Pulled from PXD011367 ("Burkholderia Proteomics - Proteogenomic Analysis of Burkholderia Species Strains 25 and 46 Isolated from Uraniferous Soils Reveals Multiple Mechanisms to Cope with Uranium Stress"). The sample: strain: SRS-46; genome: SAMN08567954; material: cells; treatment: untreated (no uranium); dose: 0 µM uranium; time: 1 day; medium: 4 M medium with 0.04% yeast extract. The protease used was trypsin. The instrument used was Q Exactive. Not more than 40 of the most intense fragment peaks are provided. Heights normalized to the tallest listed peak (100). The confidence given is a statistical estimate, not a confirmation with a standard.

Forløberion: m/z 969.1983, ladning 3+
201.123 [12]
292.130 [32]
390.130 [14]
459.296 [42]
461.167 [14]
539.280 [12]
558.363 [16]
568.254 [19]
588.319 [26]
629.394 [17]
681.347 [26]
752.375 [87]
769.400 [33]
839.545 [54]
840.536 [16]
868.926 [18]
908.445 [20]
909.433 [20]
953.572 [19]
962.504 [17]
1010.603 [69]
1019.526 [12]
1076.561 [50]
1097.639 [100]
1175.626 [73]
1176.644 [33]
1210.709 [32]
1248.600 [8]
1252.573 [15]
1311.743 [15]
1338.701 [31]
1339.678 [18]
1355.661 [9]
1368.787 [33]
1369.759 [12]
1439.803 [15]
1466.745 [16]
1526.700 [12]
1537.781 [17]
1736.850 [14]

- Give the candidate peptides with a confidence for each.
  DIMAHLAPLGGVYQAGTLSGNPIAVAAGLK (prob. 99%)

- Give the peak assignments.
  201.123: a2
292.130: internal-YQ
459.296: y5
558.363: y6
568.254: b5
588.319: b12++
629.394: y7
681.347: b6
752.375: b7
769.400: b15++
839.545: y9
953.572: y10
962.504: b9
1010.603: y11
1019.526: b10
1076.561: b11
1097.639: y12
1175.626: b12
1210.709: y13
1311.743: y14
1338.701: b13
1368.787: y15
1439.803: y16
1466.745: b14
1537.781: b15

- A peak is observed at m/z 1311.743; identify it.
  That peak, m/z 1311.743, is y14: the last 14 residues (TLSGNPIAVAAGLK), charge 1+.

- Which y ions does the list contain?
  y5, y6, y7, y9, y10, y11, y12, y13, y14, y15 and y16.